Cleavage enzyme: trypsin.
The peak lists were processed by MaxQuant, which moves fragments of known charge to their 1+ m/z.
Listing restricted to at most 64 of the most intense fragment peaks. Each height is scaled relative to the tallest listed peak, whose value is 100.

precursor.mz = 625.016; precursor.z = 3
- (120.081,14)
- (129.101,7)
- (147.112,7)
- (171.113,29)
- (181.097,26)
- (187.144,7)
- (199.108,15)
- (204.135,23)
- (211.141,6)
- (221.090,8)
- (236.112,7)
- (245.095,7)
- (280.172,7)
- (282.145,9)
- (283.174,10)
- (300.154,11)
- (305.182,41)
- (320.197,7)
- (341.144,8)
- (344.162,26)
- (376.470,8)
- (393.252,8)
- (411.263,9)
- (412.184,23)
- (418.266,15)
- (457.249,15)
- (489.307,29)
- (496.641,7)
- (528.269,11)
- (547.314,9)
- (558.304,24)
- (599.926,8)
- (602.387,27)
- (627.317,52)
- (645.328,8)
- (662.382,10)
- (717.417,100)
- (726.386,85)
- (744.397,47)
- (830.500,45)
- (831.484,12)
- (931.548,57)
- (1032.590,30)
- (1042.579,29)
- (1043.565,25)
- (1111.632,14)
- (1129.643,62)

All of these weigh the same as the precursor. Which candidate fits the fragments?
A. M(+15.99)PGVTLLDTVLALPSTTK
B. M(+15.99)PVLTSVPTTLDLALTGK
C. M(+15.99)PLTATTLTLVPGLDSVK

Final answer: B, M(+15.99)PVLTSVPTTLDLALTGK.

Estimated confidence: very high, 99%
Interpreted peaks:
717.417 → y_7
726.386 → b_7-H2O
1129.643 → y_11
931.548 → y_9
627.317 → b_6-H2O
744.397 → b_7
830.500 → y_8
305.182 → y_3
1032.590 → y_10
171.113 → PT-CO internal
489.307 → y_5
602.387 → y_6
344.162 → b_3
181.097 → b_2-CH4SO
558.304 → b_5
204.135 → y_2
457.249 → b_4
199.108 → PT internal
418.266 → y_4
1111.632 → y_11-H2O
528.269 → PTTLD internal
300.154 → PTT internal
282.145 → PTT-H2O internal
411.263 → PVLT internal
645.328 → b_6
393.252 → b_4-CH4SO
129.101 → y_1-H2O
245.095 → b_2
147.112 → y_1